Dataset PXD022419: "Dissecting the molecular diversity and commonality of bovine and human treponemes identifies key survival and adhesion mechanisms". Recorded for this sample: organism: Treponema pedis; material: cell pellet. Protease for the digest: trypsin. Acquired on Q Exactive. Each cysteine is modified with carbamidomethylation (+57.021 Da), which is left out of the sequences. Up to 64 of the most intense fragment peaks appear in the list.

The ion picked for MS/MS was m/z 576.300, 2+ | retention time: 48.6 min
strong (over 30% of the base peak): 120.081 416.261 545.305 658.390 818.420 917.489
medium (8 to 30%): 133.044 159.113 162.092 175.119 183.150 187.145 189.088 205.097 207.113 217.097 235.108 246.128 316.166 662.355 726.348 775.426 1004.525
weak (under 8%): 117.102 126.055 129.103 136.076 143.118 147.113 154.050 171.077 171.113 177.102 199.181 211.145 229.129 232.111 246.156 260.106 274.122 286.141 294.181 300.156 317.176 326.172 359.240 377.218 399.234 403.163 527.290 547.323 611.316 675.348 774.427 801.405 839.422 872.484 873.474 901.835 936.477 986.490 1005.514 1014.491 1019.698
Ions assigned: 175.119 [y_1 +R], 246.156 [y_2 +A], 359.240 [y_3 +I], 416.261 [y_4 +G], 545.305 [y_5 +E], 658.390 [y_6 +L], 818.420 [y_7 +C], 917.489 [y_8 +V], 1004.525 [y_9 +S], 235.108 [b_2 +FS], 229.129 [y_2-NH3], 399.234 [y_4-NH3], 527.290 [y_5-H2O], 217.097 [b_2-H2O], 316.166 [b_3-H2O], 207.113 [a_2], 143.118 [internal GI-CO], 171.113 [internal GI], 232.111 [internal VC-CO], 246.128 [internal CL-CO], 260.106 [internal VC], 274.122 [internal CL], 300.156 [internal LEG], 403.163 [internal CLE], 120.081 [Imm-F], 133.044 [Imm-C(cam)]
Matches:
1) FSVCLEGIAR	99%
Modifications: only the fixed ones
Elemental formula: C50H82N14O15S
Theoretical neutral mass: 1150.5805 Da
Matched intensity: 72%
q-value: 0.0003
Protein match: Coenzyme F420:L-glutamate ligase-like domain-containing protein (TPE_2291, S5ZWJ7)